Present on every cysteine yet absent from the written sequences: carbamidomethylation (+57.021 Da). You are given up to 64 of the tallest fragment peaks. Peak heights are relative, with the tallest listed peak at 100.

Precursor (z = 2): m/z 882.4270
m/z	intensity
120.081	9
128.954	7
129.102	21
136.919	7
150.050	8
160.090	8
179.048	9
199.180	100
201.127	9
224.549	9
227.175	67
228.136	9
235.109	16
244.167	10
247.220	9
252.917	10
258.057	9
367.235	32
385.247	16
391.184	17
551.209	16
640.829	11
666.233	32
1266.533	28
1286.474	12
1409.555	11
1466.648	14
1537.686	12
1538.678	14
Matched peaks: 199.180 = a2, 227.175 = b2, 367.235 = b4-H2O, 1266.533 = y11, 391.184 = y3, 551.209 = y4, 385.247 = b4, 1538.678 = y14 iso1, 1466.648 = y13, 1537.686 = y14, 228.136 = internal-IN
First choice: LIASINASNTIDCKED
Confidence: 90%
Other possibilities: none
Mass error: -0.7 ppm; Matched intensity: 61%; Cleavages seen: 6 of 15; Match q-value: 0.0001

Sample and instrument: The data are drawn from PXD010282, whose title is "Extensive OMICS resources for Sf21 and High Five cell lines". The study covers Spodoptera frugiperda and Trichoplusia ni. Experimental condition: strain: High Five; material: cells; extract: tryptic peptides, high pH reversed-phase prefractionated; method: MaxQuant Andromeda peak list, HCD FTMS. The protease used was trypsin. The software merged each recognised isotope cluster into one peak at charge 1.